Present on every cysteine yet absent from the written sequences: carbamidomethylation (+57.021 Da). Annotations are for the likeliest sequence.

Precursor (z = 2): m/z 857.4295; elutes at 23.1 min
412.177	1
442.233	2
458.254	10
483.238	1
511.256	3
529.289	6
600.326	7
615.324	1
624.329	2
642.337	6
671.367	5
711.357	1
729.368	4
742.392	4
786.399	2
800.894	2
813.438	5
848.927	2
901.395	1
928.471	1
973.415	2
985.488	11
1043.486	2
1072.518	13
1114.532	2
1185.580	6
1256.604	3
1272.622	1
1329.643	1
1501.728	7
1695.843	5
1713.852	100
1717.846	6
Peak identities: 1713.852 is precursor, 1072.518 is y12, 985.488 is y11, 458.254 is y4, 600.326 is y6, 1501.728 is y17, 642.337 is b7, 529.289 is y5, 1185.580 is b14, 813.438 is y9, 671.367 is y7, 742.392 is y8, 729.368 is b8, 1256.604 is b15, 511.256 is b6-H2O, 624.329 is b7-H2O, 800.894 is y18++, 1114.532 is b13, 442.233 is b5, 848.927 is precursor-NH3++, 786.399 is b9, 1043.486 is b12, 928.471 is y10, 1329.643 is y15, 1272.622 is y14, 711.357 is b8-H2O
Best match: IVDGGSLSGDAAAAAPVDK, 0.99
Modifications: none
Formula: C72H120N20O28
Theoretical neutral mass: 1712.8581 Da
Precursor error: -8.0 ppm
Matched intensity: 93%
Cleavages seen: 13 of 18
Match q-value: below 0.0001
Protein: thioredoxin-dependent peroxiredoxin (PDIGIT_LOCUS11305, A0A9W4XN91)
Organism: Periconia digitata
Order taken from the database: D3-G4, S6-L7, P16-K19

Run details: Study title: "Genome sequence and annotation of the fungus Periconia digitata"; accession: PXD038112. Sample from Periconia digitata. The digesting enzyme was trypsin. The instrument used was timsTOF Pro.